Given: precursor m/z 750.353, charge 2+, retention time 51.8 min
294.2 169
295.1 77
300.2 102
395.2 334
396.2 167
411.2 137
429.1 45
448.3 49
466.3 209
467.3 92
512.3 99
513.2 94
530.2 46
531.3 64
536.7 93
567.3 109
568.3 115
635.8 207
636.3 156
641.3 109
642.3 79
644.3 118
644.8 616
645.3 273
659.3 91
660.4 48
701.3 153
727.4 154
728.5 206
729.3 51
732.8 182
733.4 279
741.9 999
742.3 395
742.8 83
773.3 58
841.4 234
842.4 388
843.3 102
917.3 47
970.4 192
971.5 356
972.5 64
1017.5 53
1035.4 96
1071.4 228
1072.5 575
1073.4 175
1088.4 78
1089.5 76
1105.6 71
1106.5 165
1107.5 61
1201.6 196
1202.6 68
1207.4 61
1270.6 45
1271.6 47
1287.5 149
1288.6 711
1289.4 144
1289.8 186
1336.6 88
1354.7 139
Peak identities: 294.2 = y2 +FK; 395.2 = y3 +T; 466.3 = y4 +A; 567.3 = y5 +T; 727.4 = y6 +C(cam); 841.4 = y7 +N; 970.4 = y8 +E; 1071.4 = y9 +T; 536.7 = y9++; 1287.5 = y11 +SE; 644.8 = y11++; 300.2 = b3 +VLS; 429.1 = b4 +E; 530.2 = b5 +T; 659.3 = b6 +E; 773.3 = b7 +N; 1105.6 = b10 +C(cam)TA; 448.3 = y4-H2O; 1270.6 = y11-NH3; 411.2 = b4-H2O; 512.3 = b5-H2O; 641.3 = b6-H2O; 1017.5 = b9-NH3; 1088.4 = b10-NH3; 1336.6 = b12-NH3; 660.4 = b6 13C
Best match: VLSETENC(cam)TATFK
Match confidence: confident, 99%
Molecular formula: C63H102N16O24S
Share of listed intensity explained: 33%
Bonds covered: 10 of 12
Protein: Elongation factor Tu (AB1Y20_009925, A0AB34K1T4)
Position in protein: 87-99
Protein's organism: Prymnesium parvum
Precursor neutral mass: 1498.691 Da
Order taken from the database: V1-L2, F12-K13

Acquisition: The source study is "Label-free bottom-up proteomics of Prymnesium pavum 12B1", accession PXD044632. The specimen is from Prymnesium parvum. The peptides come from proteins digested with trypsin. Instrument: Orbitrap Fusion; fragmentation: CID. MS2 resolution: low (0.5 m/z tolerance).